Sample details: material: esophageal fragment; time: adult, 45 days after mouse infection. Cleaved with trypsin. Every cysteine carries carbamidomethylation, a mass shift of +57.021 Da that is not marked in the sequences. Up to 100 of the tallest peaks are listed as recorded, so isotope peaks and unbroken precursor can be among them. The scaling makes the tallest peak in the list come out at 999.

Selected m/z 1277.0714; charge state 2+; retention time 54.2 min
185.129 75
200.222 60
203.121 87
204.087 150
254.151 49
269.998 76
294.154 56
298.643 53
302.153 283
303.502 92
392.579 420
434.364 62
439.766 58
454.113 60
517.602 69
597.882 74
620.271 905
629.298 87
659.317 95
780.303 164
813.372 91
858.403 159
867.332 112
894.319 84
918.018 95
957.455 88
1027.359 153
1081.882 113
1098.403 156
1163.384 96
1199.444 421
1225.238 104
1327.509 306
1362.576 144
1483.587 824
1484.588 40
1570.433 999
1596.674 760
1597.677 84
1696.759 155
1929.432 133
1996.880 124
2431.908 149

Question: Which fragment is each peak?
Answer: 620.27 y5, 780.30 y6, 867.33 y7, 1027.36 y8, 1098.40 y9, 1199.44 y10, 1327.51 y11, 1483.59 y13, 1596.67 y14, 302.15 b3, 858.40 b8, 203.12 a2, 185.13 internal AL, 1484.59 y13 iso1, 1597.68 y14 iso1

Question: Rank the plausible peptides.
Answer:
* MVALEDQAVLGVQTACSCPSCEK [very strong]

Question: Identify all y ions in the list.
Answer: y5, y6, y7, y8, y9, y10, y11, y13 and y14.

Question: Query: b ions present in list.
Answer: b3 and b8.

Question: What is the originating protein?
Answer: Integrin beta (beta-Int1, E7BBC0), residues 453 to 475; number of other genes with the same peptide: 1.

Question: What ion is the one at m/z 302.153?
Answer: The ion b3 gives the peak at m/z 302.153; it corresponds to the first 3 residues (MVA), charge 1+.